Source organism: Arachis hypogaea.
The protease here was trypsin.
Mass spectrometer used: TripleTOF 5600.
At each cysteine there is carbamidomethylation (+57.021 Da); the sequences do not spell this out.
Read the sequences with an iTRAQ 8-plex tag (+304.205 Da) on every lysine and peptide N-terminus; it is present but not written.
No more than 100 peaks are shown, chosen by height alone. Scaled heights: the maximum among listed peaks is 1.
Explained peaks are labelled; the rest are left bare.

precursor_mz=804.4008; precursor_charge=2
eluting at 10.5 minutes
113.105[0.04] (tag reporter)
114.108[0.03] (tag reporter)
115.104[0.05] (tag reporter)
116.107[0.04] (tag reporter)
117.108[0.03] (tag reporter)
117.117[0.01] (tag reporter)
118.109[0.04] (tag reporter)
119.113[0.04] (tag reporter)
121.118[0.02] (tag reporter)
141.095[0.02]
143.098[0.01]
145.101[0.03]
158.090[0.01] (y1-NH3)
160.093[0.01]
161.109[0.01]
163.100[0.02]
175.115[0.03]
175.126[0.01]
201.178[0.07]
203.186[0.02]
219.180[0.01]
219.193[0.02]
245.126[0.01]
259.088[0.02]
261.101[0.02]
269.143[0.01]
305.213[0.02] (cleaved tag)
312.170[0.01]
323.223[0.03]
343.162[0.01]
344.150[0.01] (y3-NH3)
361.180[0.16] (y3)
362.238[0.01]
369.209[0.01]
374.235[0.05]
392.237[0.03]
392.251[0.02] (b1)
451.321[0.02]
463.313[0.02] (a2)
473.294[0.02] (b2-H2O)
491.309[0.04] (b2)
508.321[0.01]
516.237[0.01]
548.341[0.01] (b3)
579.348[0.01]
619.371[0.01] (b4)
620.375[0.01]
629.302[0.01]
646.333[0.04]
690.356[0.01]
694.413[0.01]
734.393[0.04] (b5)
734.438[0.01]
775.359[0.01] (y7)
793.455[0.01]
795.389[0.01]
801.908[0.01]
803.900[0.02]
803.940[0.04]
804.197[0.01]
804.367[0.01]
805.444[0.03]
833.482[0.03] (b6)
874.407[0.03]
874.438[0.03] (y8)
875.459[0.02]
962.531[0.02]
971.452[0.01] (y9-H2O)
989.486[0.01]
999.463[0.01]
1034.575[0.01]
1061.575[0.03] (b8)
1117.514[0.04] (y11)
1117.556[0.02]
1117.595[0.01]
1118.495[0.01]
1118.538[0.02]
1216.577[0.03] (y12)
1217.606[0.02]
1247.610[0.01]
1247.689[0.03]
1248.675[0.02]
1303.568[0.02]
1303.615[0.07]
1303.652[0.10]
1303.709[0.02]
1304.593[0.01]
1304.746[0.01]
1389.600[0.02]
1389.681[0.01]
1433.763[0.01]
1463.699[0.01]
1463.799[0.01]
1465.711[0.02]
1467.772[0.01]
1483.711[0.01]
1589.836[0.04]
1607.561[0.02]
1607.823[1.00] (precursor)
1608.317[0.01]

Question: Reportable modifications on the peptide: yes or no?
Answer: No modifications to list.

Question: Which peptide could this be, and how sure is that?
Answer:
1. SVGADVEVADGER	99%